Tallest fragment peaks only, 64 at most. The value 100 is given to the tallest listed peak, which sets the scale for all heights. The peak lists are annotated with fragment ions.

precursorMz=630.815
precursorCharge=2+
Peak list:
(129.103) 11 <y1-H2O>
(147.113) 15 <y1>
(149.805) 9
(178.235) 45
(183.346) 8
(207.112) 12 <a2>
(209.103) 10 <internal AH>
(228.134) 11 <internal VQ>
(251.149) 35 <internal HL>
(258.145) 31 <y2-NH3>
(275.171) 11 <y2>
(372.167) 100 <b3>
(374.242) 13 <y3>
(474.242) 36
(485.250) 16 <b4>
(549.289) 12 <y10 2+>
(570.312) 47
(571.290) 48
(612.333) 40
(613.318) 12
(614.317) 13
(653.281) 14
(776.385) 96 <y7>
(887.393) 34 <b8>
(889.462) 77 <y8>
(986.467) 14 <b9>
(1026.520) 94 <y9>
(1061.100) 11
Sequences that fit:
#1 YAHLADTDVQK: 99%
PTMs: none | Elemental formula: C55H85N15O19 | Calculated monoisotopic mass: 1259.6146 Da | Matched intensity: 68% | Cleavages seen: 7 of 10

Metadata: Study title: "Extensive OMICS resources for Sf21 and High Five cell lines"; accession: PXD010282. Species listed for the study: Spodoptera frugiperda and Trichoplusia ni. Recorded for this sample: strain: High Five; material: cells; extract: tryptic peptides, high pH reversed-phase prefractionated; method: MaxQuant Andromeda peak list, HCD FTMS. Proteolytic enzyme: trypsin. These are deconvoluted peaks, so an ion of higher charge, the precursor included, can appear at its 1+ m/z.